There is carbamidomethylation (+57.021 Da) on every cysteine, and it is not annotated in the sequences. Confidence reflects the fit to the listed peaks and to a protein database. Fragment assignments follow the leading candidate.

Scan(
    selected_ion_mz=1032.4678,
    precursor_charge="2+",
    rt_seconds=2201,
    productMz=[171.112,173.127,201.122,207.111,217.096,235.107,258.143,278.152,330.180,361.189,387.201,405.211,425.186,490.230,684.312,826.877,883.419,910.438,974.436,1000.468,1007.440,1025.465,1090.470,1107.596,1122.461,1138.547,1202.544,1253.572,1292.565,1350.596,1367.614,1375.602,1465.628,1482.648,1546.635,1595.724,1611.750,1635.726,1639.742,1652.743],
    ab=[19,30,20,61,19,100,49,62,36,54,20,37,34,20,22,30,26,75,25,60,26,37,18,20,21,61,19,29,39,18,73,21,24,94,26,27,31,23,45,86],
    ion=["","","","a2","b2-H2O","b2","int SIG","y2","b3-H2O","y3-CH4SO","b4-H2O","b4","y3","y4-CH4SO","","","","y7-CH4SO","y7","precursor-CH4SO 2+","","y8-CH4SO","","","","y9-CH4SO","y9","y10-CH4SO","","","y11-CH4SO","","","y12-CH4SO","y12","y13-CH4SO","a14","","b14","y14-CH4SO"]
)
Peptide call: FSIGLDNDIDRTYEM[Oxidation]MK 80%; alternatively FSIGLDNDIDRTYEMM[Oxidation]K 10%
Same sequence; the site is what is uncertain.
Measured neutral mass: 2062.921 Da

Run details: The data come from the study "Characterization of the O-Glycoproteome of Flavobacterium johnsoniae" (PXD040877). The sample was taken from Flavobacterium johnsoniae UW101. Experimental condition: strain: UW101; material: soluble fraction; extract: SDS-PAGE gel bands, trypsin digest. Digestion of the proteins employed trypsin. Instrument | Orbitrap Fusion Lumos.